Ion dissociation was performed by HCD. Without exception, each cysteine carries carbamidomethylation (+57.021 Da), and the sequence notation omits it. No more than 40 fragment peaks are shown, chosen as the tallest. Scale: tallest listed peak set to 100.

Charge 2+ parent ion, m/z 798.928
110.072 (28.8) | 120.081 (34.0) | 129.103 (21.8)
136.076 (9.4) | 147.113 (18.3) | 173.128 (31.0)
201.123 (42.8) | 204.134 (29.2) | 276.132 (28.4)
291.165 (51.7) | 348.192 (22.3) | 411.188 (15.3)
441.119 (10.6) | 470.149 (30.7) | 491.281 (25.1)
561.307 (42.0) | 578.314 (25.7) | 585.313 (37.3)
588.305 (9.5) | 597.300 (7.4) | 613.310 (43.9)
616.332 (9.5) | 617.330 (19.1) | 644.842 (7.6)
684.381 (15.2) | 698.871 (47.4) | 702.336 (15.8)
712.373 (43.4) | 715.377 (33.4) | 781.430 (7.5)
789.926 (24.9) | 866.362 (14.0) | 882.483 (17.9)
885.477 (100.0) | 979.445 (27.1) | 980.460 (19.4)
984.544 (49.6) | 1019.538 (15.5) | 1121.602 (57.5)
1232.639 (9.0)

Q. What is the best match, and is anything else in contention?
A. SLFQHVGLHSSLSGK
Est. probability: 99%

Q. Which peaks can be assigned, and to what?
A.
y1	147.113
y2	204.134
y3	291.165
y5	491.281
y6	578.314
y7	715.377
y9	885.477
y10	984.544
y11	1121.602
y11^2	561.307
y13^2	698.871
b2	201.123
b3	348.192
b5	613.310
b6	712.373
b8	882.483
b9	1019.538
b11^2	597.300
y1-H2O	129.103
y12-NH3	1232.639
y12-H2O^2	616.332
b11-H2O^2	588.305
b12-H2O^2	644.842
a2	173.128
a5	585.313
a6	684.381
precursor-H2O^2	789.926
internal FQ	276.132
Imm-H	110.072
Imm-F	120.081

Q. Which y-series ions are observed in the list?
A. y1, y2, y3, y5, y6, y7, y9, y10, y11 and y13.

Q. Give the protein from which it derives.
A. Alpha-1,3-mannosyl-glycoprotein 4-beta-N-acetylglucosaminyltransferase A (MGAT4A, Q9UM21), residues 357 to 371.

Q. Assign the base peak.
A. Ion y9 is the peak at m/z 885.477: the last 9 residues (GLHSSLSGK), charge 1+.

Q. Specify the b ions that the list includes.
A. b2, b3, b5, b6, b8, b9 and b11.